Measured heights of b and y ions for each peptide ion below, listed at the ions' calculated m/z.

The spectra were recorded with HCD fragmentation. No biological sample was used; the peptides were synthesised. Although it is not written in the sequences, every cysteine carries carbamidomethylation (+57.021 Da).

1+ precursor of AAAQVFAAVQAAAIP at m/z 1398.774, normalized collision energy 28
  342.177|89 (b4)
  441.246|210 (b5)
  588.314|260 (b6)
  659.351|602 (b7)
  730.388|915 (b8)
  829.457|941 (b9)
  957.515|604 (b10)
  1028.552|1000 (b11)
  1099.589|750 (b12)
  1170.627|676 (b13)
  1283.711|164 (b14)

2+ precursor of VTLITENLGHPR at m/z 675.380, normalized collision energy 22
  175.119|148 (y1)
  201.123|123 (b2)
  272.172|888 (y2)
  314.207|267 (b3)
  409.231|186 (y3)
  427.292|153 (b4)
  466.252|330 (y4)
  518.780|306 (y9 2+)
  575.322|856 (y10 2+)
  579.336|154 (y5)
  625.846|317 (y11 2+)
  693.379|224 (y6)
  822.422|324 (y7)
  923.469|1000 (y8)
  941.530|91 (b9)
  1036.553|314 (y9)
  1078.589|515 (b10)

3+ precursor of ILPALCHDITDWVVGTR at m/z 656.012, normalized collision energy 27
  175.119|15 (y1)
  216.632|10 (y4 2+)
  227.175|209 (b2)
  266.166|7 (y5 2+)
  276.167|10 (y2)
  324.228|2 (b3)
  333.188|131 (y3)
  359.206|19 (y6 2+)
  395.265|5 (b4)
  416.719|4 (y7 2+)
  432.257|280 (y4)
  460.737|3 (b8 2+)
  467.243|6 (y8 2+)
  508.349|2 (b5)
  517.279|2 (b9 2+)
  523.785|2 (y9 2+)
  531.325|131 (y5)
  581.299|192 (y10 2+)
  625.316|6 (b11 2+)
  649.828|18 (y11 2+)
  717.404|99 (y6)
  729.843|38 (y12 2+)
  786.385|59 (y13 2+)
  821.904|52 (y14 2+)
  832.431|55 (y7)
  870.430|1000 (y15 2+)
  920.466|3 (b8)
  926.972|19 (y16 2+)
  933.479|71 (y8)
  1033.550|5 (b9)
  1046.563|21 (y9)
  1134.598|2 (b10)
  1161.590|25 (y10)
  1249.625|11 (b11)
  1298.649|17 (y11)
  1435.704|3 (b12)
  1458.679|5 (y12)

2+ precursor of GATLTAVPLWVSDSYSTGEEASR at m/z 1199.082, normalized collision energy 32
  175.119|19 (y1)
  230.114|76 (b3)
  262.151|15 (y2)
  333.188|46 (y3)
  343.198|43 (b4)
  444.245|44 (b5)
  462.231|51 (y4)
  515.282|154 (b6)
  591.273|12 (y5)
  614.351|97 (b7)
  648.295|44 (y6)
  711.404|12 (b8)
  749.342|31 (y7)
  787.342|8 (y14 2+)
  824.488|7 (b9)
  836.374|68 (y8)
  892.410|36 (y16 2+)
  941.945|23 (y17 2+)
  999.438|39 (y9)
  1010.567|11 (b10)
  1086.470|224 (y10)
  1109.635|6 (b11)
  1201.497|56 (y11)
  1288.529|224 (y12)
  1387.597|165 (y13)
  1573.677|107 (y14)
  1686.761|33 (y15)
  1783.813|1000 (y16)
  1882.882|60 (y17)
  1953.919|27 (y18)

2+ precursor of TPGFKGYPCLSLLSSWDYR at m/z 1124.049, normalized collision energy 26
  175.119|79 (y1)
  338.182|1000 (y2)
  403.198|110 (b4)
  531.293|376 (b5)
  588.314|122 (b6)
  751.377|816 (b7)
  813.353|121 (y6)
  922.954|319 (y15 2+)
  996.488|111 (y16 2+)
  1024.999|984 (y17 2+)
  1073.525|285 (y18 2+)
  1121.545|101 (b10)
  1496.720|698 (y12)
  1909.915|104 (b17)

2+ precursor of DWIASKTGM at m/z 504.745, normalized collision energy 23
  150.058|18 (y1)
  207.080|15 (y2)
  302.114|1000 (b2)
  308.127|19 (y3)
  354.191|31 (y7 2+)
  415.198|126 (b3)
  436.222|65 (y4)
  447.231|6 (y8 2+)
  486.235|29 (b4)
  523.254|244 (y5)
  573.267|4 (b5)
  594.292|850 (y6)
  701.362|3 (b6)
  707.376|680 (y7)
  802.409|7 (b7)
  859.431|8 (b8)